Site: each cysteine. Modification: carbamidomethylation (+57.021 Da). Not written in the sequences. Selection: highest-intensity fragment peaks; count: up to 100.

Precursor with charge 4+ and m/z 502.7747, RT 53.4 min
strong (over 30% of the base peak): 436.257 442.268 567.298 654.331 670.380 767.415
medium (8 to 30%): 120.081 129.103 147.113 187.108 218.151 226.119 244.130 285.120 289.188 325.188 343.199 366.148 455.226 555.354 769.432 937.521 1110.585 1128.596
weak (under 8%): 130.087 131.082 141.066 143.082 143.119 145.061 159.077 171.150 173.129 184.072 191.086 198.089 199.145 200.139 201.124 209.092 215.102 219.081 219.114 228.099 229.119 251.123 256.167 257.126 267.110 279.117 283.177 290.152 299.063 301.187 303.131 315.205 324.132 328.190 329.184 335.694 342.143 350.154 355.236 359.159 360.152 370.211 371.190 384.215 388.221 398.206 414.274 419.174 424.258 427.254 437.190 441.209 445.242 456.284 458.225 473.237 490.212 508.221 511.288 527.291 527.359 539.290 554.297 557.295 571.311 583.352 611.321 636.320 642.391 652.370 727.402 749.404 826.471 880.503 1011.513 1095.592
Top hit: DKVVLDVGSGTGILSMFAAK [0.99]
Molecular formula: C89H150N22O28S
Calculated mass: 2007.0711 Da
Precursor mass error: -0.7 ppm
Protein match: Protein arginine N-methyltransferase 8 (PRMT8, Q9NR22)
Order taken from the database: D1-K2, V7-G8, G10-T11
Fragment matches: 120.081 is imm(F); 129.103 is y1-H2O; 130.087 is y1-NH3; 131.082 is int. GT-CO; 141.066 is int. GT-H2O; 143.082 is int. AA; 145.061 is int. GS; 147.113 is y1; 159.077 is int. GT; 171.150 is int. VV-CO; 187.108 is int. DV-CO; 191.086 is int. SM-CO; 199.145 is int. VV; 200.139 is y2-H2O; 201.124 is y2-NH3; 215.102 is int. DV; 218.151 is y2; 219.081 is int. SM; 219.114 is int. FA; 226.119 is b2-H2O; 229.119 is int. LD; 244.130 is b2; 251.123 is int. MF-CO; 279.117 is int. MF; 289.188 is y3; 290.152 is int. FAA; 303.131 is int. GSGT; 315.205 is a3; 325.188 is b3-H2O; 328.190 is int. VLD; 329.184 is int. GTGI; 335.694 is b6(2+); 343.199 is b3; 350.154 is int. MFA; 359.159 is int. DVGS; 366.148 is int. SMF; 384.215 is y7(2+); 414.274 is a4; 424.258 is b4-H2O; 427.254 is int. VVLD; 436.257 is y4; 437.190 is int. SMFA; 442.268 is b4; 527.359 is a5; 539.290 is y11-H2O(2+); 555.354 is b5; 567.298 is y5; 611.321 is y13-H2O(2+); 636.320 is y6-H2O; 652.370 is b6-H2O; 654.331 is y6; 670.380 is b6; 749.404 is y7-H2O; 767.415 is y7; 826.471 is b8; 880.503 is y8; 937.521 is y9; 1095.592 is y11; 1110.585 is b12-H2O; 1128.596 is b12

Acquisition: Biological source: Homo sapiens. Protease for the digest: trypsin. Fragmentation mode: HCD.